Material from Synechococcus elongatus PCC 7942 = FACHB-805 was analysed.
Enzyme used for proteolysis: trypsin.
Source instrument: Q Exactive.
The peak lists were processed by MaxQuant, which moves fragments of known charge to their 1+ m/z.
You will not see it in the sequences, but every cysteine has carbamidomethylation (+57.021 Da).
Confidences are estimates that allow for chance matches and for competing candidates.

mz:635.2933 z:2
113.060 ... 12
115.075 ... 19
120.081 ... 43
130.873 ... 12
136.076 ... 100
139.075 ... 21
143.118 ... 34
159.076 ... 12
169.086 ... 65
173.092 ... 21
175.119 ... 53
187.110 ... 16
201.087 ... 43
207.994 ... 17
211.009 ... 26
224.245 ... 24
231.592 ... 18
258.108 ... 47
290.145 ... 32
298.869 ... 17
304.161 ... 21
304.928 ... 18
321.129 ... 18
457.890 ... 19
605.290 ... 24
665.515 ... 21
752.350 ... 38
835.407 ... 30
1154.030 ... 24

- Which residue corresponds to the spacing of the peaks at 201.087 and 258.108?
  Here the gap is 57.021, a match for glycine (G) with its residue mass of 57.021.

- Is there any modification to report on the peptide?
  Yes, it is modified: oxidation on M5.

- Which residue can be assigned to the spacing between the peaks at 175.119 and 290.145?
  The residue matching the gap of 115.026 is aspartate (D), residue mass 115.027.

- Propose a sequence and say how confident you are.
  {"AEGIM[Oxidation]FSLDDR": 0.99}

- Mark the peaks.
  y1+ (175.12), y2+ (290.15), y5+ (605.29), y6+ (752.35), b2+ (201.09), b3+ (258.11), a2+ (173.09), Imm-F (120.08)

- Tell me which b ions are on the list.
  b2 and b3.